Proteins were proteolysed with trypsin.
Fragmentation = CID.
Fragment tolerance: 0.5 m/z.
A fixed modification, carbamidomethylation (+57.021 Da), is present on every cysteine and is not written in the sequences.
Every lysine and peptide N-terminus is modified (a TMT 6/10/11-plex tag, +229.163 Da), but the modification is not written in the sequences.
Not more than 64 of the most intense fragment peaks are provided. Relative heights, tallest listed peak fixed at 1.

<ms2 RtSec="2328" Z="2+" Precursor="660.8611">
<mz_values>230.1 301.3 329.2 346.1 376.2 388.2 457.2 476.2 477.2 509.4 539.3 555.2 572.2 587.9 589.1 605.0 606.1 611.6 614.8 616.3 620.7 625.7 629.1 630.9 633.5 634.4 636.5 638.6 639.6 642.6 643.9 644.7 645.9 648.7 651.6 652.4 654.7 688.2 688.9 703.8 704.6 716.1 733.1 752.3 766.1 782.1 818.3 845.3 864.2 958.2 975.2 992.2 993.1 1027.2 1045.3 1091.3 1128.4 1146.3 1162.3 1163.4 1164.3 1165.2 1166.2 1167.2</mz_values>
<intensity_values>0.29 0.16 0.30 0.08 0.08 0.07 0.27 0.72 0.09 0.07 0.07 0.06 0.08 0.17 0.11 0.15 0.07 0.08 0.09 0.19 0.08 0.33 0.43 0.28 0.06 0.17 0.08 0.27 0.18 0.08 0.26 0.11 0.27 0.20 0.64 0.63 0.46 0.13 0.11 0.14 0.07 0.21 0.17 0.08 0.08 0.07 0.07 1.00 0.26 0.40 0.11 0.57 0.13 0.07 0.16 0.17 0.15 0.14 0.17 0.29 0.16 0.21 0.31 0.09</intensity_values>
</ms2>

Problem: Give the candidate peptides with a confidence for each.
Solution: VQMQELSTR - 99%

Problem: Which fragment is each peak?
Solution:
329.2 → b1
457.2 → b2
476.2 → y4
477.2 → y4 isotope
587.9 → b3 or y5-17
605.0 → y5
606.1 → y5 isotope
651.6 → parent-18^2
716.1 → b4
733.1 → y6
845.3 → b5
864.2 → y7
958.2 → b6
975.2 → y8-17
992.2 → y8
993.1 → y8 isotope
1027.2 → b7-18
1045.3 → b7
1128.4 → b8-18
1146.3 → b8

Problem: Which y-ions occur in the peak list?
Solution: y4, y5, y6, y7 and y8.

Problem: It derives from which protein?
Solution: Dystonin (Dst, Q91ZU6), residues 6716 to 6724.